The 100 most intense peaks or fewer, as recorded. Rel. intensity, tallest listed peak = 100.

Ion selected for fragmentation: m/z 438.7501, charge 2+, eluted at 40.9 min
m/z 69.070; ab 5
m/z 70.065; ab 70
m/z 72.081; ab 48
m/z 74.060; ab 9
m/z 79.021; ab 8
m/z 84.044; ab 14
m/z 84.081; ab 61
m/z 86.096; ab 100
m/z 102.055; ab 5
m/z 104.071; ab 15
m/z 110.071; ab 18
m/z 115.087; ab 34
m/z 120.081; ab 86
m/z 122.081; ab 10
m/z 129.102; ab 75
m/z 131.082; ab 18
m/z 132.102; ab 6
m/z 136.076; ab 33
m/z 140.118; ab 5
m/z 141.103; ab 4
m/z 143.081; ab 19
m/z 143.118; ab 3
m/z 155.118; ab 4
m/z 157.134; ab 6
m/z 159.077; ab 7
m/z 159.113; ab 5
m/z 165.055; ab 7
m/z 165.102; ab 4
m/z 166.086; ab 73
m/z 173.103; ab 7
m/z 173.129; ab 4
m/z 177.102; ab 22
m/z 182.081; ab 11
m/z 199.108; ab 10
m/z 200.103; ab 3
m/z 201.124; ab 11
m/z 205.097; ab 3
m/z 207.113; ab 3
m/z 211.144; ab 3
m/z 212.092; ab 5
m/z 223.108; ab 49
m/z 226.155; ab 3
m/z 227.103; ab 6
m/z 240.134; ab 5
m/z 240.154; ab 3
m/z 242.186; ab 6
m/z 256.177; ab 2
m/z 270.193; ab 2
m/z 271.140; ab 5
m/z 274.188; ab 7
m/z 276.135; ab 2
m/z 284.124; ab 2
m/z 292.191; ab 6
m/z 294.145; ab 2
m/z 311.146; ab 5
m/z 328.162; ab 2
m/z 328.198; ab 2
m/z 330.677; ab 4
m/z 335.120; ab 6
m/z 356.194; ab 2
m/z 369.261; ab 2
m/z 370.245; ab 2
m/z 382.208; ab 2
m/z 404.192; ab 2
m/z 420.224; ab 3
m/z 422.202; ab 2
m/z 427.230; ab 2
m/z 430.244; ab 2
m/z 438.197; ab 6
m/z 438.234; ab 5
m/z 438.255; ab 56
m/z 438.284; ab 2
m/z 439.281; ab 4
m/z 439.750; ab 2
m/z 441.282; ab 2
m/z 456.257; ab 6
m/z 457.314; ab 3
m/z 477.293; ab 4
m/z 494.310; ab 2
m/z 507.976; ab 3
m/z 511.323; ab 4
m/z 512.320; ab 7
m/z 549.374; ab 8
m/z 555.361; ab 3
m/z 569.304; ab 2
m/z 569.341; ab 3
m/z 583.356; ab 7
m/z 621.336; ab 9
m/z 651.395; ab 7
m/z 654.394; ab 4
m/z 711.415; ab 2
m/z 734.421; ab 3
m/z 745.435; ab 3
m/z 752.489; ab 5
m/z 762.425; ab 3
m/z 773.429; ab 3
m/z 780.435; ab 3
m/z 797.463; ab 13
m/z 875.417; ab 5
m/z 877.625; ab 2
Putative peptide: AAIKQAAGF, 0.99
PTMs: none | Molecular formula: C40H65N11O11 | Calculated mass: 875.4865 Da | Bond coverage: 6 of 8 | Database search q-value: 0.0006
Annotation: 84.044 -> imm. Q-NH3, 84.081 -> imm. K-NH3, 86.096 -> imm. L/I, 115.087 -> a2, 120.081 -> imm. F, 143.081 -> b2, 166.086 -> y1, 200.103 -> int(AAG), 205.097 -> y2-H2O, 223.108 -> y2, 271.140 -> int(QAA), 276.135 -> y3-H2O, 294.145 -> y3, 328.162 -> int(QAAG), 328.198 -> int(KQA), 370.245 -> int(IKQ), 441.282 -> int(AIKQ), 494.310 -> b5-H2O, 512.320 -> b5, 555.361 -> a6, 583.356 -> b6, 621.336 -> y6, 654.394 -> b7, 711.415 -> b8, 734.421 -> y7

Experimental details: The study covers Homo sapiens and Human immunodeficiency virus 1. Sample details: strain: CD4.221-C*12:02; material: B lymphoblastoid cells; treatment: HIV-1 NL4-3 PolV472A infection; genotype: virus Pol V472A mutant; time: 3 days post infection; extract: HLA class I peptides (W6/32 immunoprecipitation); fraction: even fraction pool. Proteolytic digestion was not part of the sample preparation. The mass spectrometer was Q Exactive HF.